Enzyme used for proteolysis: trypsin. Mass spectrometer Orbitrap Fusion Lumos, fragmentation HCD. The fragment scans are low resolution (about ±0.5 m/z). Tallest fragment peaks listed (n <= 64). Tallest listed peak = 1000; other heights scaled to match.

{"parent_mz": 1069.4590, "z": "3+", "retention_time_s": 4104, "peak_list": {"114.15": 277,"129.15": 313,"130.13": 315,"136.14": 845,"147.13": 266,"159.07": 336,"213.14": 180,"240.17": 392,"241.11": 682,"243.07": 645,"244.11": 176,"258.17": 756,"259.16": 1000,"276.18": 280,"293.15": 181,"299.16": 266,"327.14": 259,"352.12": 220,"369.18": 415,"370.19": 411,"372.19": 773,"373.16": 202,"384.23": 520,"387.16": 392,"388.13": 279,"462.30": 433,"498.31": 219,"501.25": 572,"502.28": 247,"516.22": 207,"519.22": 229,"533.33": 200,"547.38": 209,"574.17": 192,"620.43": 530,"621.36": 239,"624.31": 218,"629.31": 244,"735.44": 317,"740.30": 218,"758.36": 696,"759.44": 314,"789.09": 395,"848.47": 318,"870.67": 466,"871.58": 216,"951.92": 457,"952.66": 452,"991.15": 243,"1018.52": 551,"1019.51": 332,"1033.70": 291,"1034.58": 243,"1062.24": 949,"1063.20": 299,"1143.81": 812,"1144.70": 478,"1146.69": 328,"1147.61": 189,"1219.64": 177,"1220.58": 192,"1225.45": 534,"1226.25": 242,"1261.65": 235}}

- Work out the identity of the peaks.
  147.13 (y1), 276.18 (y2), 462.30 (y3), 533.33 (y4), 620.43 (y5), 735.44 (y6), 848.47 (y7), 1018.52 (y9), 1146.69 (y10), 1261.65 (y11), 789.09 (y14²⁺), 870.67 (y15²⁺), 951.92 (y16²⁺), 1033.70 (y17²⁺), 1062.24 (y18²⁺), 1143.81 (y19²⁺), 1225.45 (y20²⁺), 114.15 (b1), 243.07 (b2), 372.19 (b3), 501.25 (b4), 629.31 (b5), 758.36 (b6), 129.15 (y1-H2O), 516.22 (y4-NH3), 740.30 (b6-H2O), 136.14 (Y immonium), 159.07 (W immonium), 373.16 (b3 M+1), 502.28 (b4 M+1), 621.36 (y5 M+1), 759.44 (b6 M+1), 1019.51 (y9 M+1), 1147.61 (y10 M+1)

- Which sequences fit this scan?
  [Acetyl]-AEEEQEYYGYYYGEEDKGLLDSAWEK
Match probability: 99%
Alternatives: none close

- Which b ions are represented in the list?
  b1, b2, b3, b4, b5 and b6.

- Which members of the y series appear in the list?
  y1, y2, y3, y4, y5, y6, y7, y9, y10, y11, y14, y15, y16, y17, y18, y19 and y20.